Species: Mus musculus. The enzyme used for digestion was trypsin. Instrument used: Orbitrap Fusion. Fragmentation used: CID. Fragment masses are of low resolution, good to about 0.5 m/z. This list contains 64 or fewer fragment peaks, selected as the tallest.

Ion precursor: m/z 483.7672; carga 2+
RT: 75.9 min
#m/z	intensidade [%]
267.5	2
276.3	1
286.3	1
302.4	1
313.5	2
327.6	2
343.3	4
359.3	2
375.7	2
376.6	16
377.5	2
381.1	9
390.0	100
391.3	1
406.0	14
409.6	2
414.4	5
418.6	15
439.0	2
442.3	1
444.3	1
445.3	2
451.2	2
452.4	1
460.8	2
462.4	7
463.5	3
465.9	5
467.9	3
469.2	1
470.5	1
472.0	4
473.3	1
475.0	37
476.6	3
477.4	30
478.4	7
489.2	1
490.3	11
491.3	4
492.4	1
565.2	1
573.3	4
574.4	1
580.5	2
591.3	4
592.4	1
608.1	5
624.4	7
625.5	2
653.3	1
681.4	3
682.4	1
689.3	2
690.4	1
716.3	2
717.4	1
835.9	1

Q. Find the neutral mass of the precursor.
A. First m/z − 1.00728, then × 2: 965.520 Da.

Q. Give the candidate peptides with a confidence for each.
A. MGPGFTK[+229.1629] (prob. 0.99)

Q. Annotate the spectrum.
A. y1-NH3 (359.3), y5^2 (390.0), y6^2 (418.6), p-H2O^2 (475.0), y2 (477.4), y2 13C (478.4), b5 (490.3), b5 13C (491.3), b6-H2O (573.3), b6-H2O 13C (574.4), b6 (591.3), b6 13C (592.4), y3 (624.4), y3 13C (625.5), y4 (681.4), y4 13C (682.4)

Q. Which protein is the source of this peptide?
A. Prostaglandin G/H synthase 1 (Ptgs1, P22437), residues 218 to 224.

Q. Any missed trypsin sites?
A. Zero.

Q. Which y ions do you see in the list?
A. y2, y3, y4, y5 and y6.